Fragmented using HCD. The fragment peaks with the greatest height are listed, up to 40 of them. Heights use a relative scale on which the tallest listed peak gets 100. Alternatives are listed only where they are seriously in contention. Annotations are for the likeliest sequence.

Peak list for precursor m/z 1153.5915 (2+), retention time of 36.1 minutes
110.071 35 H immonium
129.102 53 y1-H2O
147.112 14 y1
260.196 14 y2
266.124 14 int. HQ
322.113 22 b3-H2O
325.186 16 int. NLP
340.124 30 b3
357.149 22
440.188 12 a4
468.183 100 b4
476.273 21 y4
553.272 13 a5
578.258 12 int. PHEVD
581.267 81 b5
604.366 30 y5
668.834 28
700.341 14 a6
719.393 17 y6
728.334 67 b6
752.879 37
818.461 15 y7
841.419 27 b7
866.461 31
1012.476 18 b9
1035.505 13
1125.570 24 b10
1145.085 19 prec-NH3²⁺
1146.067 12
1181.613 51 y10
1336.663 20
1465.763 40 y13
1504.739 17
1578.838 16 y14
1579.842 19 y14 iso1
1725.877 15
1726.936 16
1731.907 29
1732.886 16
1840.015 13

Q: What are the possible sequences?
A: {"DSHQLFIGNLPHEVDKSELK": "99%"}

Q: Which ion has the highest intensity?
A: The annotation at m/z 468.183 is b4, which stands for the first 4 residues (DSHQ), charge 1+.

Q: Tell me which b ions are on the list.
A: b3, b4, b5, b6, b7, b9 and b10.

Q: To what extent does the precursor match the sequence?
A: By calculation the m/z is 1153.5924, which means an error of -0.8 ppm.

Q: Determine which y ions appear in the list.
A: y1, y2, y4, y5, y6, y7, y10, y13 and y14.